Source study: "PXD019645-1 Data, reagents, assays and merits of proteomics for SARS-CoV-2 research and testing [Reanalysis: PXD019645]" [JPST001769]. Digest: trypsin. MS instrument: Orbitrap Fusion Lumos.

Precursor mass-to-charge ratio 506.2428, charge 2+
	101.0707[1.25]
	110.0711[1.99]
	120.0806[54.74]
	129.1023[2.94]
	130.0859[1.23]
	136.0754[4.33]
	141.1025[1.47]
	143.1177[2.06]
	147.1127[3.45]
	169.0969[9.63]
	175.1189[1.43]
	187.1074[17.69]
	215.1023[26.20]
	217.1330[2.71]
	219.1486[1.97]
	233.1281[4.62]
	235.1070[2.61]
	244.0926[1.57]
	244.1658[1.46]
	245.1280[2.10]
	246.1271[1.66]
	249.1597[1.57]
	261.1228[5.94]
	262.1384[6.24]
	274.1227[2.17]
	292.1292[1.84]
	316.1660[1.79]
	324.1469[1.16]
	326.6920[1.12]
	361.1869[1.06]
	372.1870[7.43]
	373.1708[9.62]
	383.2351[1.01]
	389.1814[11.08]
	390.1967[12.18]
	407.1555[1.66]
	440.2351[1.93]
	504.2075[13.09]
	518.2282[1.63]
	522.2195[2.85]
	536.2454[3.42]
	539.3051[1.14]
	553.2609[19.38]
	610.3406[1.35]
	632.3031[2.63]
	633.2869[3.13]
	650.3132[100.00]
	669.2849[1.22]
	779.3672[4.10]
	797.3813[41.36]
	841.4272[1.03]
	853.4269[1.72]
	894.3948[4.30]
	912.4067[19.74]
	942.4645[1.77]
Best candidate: VDFPYQDK [99%]
Chemical formula: C47H66N10O15 | Mass error: +0.1 ppm | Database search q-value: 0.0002
Fragment annotation: 147.1127 y_1 +K, 262.1384 y_2 +D, 390.1967 y_3 +Q, 553.2609 y_4 +Y, 650.3132 y_5 +P, 797.3813 y_6 +F, 912.4067 y_7 +D, 215.1023 b_2 +VD, 129.1023 y_1-H2O, 130.0859 y_1-NH3, 372.1870 y_3-H2O, 373.1708 y_3-NH3, 632.3031 y_5-H2O, 633.2869 y_5-NH3, 779.3672 y_6-H2O, 894.3948 y_7-H2O, 187.1074 a_2, 217.1330 internal FP-CO, 233.1281 internal PY-CO, 244.0926 internal QD, 245.1280 internal FP, 261.1228 internal PY, 292.1292 internal YQ, 389.1814 internal PYQ, 407.1555 internal YQD, 504.2075 internal PYQD, 536.2454 internal FPYQ, 101.0707 imm Q, 120.0806 imm F, 136.0754 imm Y